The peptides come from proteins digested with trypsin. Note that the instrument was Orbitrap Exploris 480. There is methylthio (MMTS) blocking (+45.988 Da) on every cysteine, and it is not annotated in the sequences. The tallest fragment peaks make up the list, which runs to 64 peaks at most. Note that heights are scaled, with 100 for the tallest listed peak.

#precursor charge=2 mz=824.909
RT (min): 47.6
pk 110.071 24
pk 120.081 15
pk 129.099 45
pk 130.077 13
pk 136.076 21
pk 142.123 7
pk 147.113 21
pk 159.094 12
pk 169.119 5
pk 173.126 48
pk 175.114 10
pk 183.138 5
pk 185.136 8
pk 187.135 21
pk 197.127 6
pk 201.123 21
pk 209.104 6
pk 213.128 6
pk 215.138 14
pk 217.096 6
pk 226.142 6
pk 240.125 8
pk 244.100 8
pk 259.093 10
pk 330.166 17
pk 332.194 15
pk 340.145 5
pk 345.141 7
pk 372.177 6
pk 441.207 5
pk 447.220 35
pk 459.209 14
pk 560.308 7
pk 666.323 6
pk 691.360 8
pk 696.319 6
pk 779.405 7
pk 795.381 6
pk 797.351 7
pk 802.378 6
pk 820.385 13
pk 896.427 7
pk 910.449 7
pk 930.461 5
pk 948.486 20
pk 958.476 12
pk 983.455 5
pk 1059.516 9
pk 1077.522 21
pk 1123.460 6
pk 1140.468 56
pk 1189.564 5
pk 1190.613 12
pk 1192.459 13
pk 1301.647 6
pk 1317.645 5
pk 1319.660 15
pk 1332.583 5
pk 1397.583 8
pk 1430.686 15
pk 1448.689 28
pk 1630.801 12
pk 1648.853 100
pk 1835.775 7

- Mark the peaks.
  147.11 = y(1); 332.19 = y(3); 447.22 = y(4); 560.31 = y(5); 820.39 = y(7); 948.49 = y(8); 1077.52 = y(9); 1190.61 = y(10); 1319.66 = y(11); 1448.69 = y(12); 201.12 = b(2); 330.17 = b(3); 459.21 = b(4); 958.48 = b(8); 1317.65 = b(11); 802.38 = y(7)-H2O; 930.46 = y(8)-H2O; 1059.52 = y(9)-H2O; 1301.65 = y(11)-H2O; 1430.69 = y(12)-H2O; 173.13 = a(2); 372.18 = int(IEE)

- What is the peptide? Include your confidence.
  {"SIEELEKEMLN[Deamidated]GQK": 0.99}

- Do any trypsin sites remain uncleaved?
  The count is 1, after K7.

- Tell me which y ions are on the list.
  y1, y3, y4, y5, y7, y8, y9, y10, y11 and y12.

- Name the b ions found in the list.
  b2, b3, b4, b8 and b11.

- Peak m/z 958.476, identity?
  The annotation at m/z 958.476 is b(8), which stands for the first 8 residues (SIEELEKE), charge 1+.